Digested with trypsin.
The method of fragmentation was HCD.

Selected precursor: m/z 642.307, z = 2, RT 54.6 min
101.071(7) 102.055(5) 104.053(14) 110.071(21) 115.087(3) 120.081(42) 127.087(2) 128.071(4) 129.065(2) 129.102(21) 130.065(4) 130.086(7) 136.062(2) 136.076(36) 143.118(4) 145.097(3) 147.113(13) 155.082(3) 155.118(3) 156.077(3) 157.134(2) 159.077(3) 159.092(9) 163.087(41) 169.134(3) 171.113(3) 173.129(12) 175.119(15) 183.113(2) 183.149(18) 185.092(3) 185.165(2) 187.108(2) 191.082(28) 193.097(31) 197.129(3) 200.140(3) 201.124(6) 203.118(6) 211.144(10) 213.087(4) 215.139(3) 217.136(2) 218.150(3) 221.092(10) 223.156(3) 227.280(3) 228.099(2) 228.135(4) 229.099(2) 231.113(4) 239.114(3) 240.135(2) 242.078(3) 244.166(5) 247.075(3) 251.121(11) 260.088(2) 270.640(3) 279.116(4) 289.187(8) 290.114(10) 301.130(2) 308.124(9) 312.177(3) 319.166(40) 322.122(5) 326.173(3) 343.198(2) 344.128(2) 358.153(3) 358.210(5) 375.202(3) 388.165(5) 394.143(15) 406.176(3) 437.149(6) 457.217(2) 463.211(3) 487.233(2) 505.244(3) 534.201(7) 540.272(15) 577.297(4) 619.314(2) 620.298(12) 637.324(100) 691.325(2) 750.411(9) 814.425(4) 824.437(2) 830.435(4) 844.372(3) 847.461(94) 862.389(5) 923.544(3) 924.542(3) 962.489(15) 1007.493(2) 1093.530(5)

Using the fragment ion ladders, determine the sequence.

The neutral mass is 1282.599 Da for the 2+ precursor at m/z 642.307.

Reading from the C-terminal end, the y series starts at water plus a proton (19.018):
y1 175.119: +156.101 = R
y2 312.177: +137.058 = H
y4 540.272: +228.095 = a gap, perhaps D + L/I, or E + V, or M + P, or N + N
y5 637.324: +97.052 = P
y6 750.411: +113.087 = L/I
y7 847.461: +97.050 = P
y8 962.489: +115.028 = D
y9 1093.530: +131.041 = M
Remainder from the last y ion to MH+: 190.08 = F with the terminal +43.01

We read the b series from the N-terminus, starting from a proton (1.007):
b1 191.082: +190.075 = F with the terminal +43.01
b2 322.122: +131.040 = M
b3 437.149: +115.027 = D
b4 534.201: +97.052 = P

The steps fix [+43.0058]-FMDPLP<228.095>HR, where a mass stands for residues that they leave open. Any L could be I.

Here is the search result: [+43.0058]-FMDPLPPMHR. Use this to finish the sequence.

228.095: PM, 228.093 by calculation
Calculated mass 1282.595 Da; observed 1282.599 Da.

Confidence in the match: 90%
Identified fragments: 104.05 (imm. M), 110.07 (imm. H), 120.08 (imm. F), 163.09 (a1), 175.12 (y1), 183.15 (int PL-CO), 185.09 (int DP-CO), 191.08 (b1), 211.14 (int PL), 213.09 (int DP), 229.10 (int PM), 247.08 (int MD), 312.18 (y2), 319.17 (y5^2+), 322.12 (b2), 326.17 (int DPL), 344.13 (int MDP), 437.15 (b3), 463.21 (int PPMH), 534.20 (b4), 540.27 (y4), 620.30 (y5-NH3), 637.32 (y5), 750.41 (y6), 830.44 (y7-NH3), 847.46 (y7), 962.49 (y8), 1093.53 (y9)